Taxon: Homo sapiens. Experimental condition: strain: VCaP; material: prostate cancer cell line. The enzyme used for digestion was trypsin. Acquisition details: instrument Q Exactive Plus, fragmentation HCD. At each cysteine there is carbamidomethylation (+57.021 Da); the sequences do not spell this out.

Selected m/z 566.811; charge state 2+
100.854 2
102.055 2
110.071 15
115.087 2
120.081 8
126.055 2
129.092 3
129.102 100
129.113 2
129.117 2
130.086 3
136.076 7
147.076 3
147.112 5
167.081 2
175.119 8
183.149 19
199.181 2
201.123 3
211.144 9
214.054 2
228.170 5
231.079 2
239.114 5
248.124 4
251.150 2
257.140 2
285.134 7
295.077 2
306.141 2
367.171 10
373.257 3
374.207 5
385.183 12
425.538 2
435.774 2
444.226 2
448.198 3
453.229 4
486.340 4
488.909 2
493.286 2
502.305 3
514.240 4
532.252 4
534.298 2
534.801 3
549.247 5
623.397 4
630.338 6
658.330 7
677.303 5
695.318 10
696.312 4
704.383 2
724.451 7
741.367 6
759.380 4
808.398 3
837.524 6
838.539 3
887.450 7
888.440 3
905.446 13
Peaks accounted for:
* 147.076 = y1 +Q
* 248.124 = y2 +T
* 385.183 = y3 +H
* 532.252 = y4 +F
* 695.318 = y5 +Y
* 808.398 = y6 +I
* 905.446 = y7 +P
* 453.229 = y7^2
* 228.170 = b2 +VK
* 367.171 = y3-H2O
* 514.240 = y4-H2O
* 677.303 = y5-H2O
* 444.226 = y7-H2O^2
* 211.144 = b2-NH3
* 374.207 = int. PIY
* 448.198 = int. YFH
* 502.305 = int. KPIY
* 549.247 = int. YFHT
* 658.330 = int. PIYFH
* 759.380 = int. PIYFHT
* 110.071 = Imm-H
* 120.081 = Imm-F
* 136.076 = Imm-Y
Matches:
#1 VKPIYFHTQ, 99%
Matched intensity: 37%; Protein: Androgen receptor (AR, P10275); Location: 912-920; Residues the ladder does not order: V1-K2